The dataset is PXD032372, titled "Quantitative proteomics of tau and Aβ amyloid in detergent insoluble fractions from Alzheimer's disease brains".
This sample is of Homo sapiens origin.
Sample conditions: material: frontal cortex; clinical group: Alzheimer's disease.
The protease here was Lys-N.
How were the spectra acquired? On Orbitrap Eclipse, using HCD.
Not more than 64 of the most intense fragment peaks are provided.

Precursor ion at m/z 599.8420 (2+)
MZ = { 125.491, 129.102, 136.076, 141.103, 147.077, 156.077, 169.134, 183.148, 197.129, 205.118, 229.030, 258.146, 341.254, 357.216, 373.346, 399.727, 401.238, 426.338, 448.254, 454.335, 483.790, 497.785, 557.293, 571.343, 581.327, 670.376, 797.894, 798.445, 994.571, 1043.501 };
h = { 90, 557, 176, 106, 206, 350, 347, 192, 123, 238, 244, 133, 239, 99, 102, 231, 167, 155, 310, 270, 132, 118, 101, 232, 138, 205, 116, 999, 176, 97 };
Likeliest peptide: KGKGGEIQPVSV (prob. 90%)
Monoisotopic mass: 1197.6717 Da
Explained intensity: 37%
Bonds covered: 4 of 11
Explained peaks:
- b8, 798.445
- b9++, 448.254
- y2, 205.118
- b8++, 399.727
- b7, 670.376
- b10, 994.571
- y4, 401.238
- b10++, 497.785